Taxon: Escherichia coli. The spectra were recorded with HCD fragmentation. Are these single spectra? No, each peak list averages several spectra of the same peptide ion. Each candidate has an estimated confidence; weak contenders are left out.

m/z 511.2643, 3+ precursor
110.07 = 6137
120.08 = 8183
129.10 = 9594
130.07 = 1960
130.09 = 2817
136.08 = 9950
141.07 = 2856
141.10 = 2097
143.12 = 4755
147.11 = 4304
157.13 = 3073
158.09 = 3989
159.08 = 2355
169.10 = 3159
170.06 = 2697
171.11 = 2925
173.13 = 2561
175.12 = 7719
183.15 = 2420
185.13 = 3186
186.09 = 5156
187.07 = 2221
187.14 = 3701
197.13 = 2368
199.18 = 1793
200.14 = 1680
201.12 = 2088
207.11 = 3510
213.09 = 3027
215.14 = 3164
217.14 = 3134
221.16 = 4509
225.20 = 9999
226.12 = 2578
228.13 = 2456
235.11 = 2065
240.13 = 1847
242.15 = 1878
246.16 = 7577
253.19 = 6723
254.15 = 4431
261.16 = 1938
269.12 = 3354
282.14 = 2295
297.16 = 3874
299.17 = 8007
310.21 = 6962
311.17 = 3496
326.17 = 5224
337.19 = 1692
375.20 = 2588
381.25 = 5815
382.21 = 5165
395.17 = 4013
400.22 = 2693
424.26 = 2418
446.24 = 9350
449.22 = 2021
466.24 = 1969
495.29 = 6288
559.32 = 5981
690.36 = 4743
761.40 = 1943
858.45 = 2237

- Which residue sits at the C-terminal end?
  Arginine, R.

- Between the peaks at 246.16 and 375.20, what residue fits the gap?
  The observed gap, 129.04, agrees with the residue mass of glutamate (E), 129.04.

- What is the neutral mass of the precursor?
  Evaluating 3 × (m/z − 1.00728) gives 1530.771 Da.

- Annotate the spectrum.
  158.09 [y1-NH3] | 175.12 [y1] | 187.14 [a2] | 197.13 [b2-H2O] | 215.14 [b2] | 246.16 [y2] | 254.15 [b3-H2O] | 375.20 [y3] | 446.24 [y4] | 559.32 [y5] | 690.36 [y6] | 761.40 [y7] | 858.45 [y8]

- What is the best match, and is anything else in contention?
  #1 ITGIDSSPAMIAEAR (99%)

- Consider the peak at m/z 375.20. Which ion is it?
  m/z 375.20 is labelled y3, which refers to the last 3 residues (EAR), charge 1+.

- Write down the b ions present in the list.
  b2.

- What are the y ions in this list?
  y1, y2, y3, y4, y5, y6, y7 and y8.